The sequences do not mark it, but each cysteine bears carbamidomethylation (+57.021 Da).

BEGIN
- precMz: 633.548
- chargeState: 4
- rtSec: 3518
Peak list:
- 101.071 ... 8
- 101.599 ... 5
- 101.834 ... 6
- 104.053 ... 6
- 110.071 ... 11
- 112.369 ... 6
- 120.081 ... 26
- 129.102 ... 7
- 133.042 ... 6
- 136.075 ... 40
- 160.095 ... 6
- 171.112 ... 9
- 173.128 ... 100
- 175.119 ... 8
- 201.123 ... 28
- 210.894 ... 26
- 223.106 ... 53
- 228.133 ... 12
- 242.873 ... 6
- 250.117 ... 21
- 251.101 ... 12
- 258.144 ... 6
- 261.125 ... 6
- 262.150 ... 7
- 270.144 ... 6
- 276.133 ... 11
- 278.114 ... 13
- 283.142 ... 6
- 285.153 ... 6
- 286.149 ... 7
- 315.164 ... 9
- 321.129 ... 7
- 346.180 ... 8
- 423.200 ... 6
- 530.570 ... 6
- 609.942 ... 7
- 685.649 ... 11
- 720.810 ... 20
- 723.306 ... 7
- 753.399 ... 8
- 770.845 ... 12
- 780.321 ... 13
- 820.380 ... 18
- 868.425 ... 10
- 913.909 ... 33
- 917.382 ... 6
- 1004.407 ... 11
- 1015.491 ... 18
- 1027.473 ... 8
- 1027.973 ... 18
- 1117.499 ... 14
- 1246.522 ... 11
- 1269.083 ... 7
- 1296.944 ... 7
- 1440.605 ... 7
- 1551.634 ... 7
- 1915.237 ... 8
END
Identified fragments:
M immonium 104.053
H immonium 110.071
F immonium 120.081
Y immonium 136.075
int. GI 171.112
a2 173.128
y1 175.119
b2 201.123
int. LN 228.133
int. NY-CO 250.117
int. NY 278.114
int. GGIG 285.153
b3 315.164
y3 346.180
y13^2+ 720.810
y6 723.306
y7 780.321
y17^2+ 913.909
y8 917.382
y9 1004.407
y20^2+ 1027.473
y20^2+ isotope 1027.973
y10 1117.499
y11 1246.522
y13 1440.605
Ranking:
- SLNYGGIGMVVGHEISHGFDDNGR 0.99
PTMs: none | Chemical formula: C108H163N33O36S | Theoretical neutral mass: 2530.1659 Da | Explained intensity: 58% | Bonds covered: 13 of 23 | Measured neutral mass: 2530.163 Da | Residues whose order the peaks leave open: S1-L2, G5-I7, G8-V11, G12-H13, F19-D21, N22-G23

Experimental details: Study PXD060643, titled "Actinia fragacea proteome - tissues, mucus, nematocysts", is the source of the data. The material is from Actinia fragacea. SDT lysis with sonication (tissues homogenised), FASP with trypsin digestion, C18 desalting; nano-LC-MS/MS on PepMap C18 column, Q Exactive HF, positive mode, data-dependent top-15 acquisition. Recorded for this sample: extract: SDT buffer protein extract, trypsin digest. The proteins were cleaved with trypsin. Acquisition was done on Q Exactive HF.